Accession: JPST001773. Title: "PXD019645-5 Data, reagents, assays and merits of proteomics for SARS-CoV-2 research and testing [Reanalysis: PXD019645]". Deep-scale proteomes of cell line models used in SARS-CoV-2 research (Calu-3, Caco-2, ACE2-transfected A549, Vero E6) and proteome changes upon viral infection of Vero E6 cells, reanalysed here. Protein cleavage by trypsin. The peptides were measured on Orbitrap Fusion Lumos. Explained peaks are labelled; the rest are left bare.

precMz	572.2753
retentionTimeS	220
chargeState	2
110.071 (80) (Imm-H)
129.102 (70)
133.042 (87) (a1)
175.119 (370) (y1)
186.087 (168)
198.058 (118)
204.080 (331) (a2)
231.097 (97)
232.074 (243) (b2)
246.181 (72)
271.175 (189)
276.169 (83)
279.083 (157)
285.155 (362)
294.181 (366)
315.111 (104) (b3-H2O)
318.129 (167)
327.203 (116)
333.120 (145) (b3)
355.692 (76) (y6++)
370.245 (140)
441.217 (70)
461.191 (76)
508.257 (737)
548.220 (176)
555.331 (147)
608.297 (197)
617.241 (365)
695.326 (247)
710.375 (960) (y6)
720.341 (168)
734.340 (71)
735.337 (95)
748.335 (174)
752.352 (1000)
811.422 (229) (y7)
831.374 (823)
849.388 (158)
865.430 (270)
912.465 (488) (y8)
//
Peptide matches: {"C(+57.02)ATTPMAVHR": 0.90}
Molecular formula: C46H78N16O14S2; Matched intensity: 31%; Cleavages seen: 4 of 9; Observed mass: 1142.536 Da; Order not shown by the fragments: C1-A2, P5-H9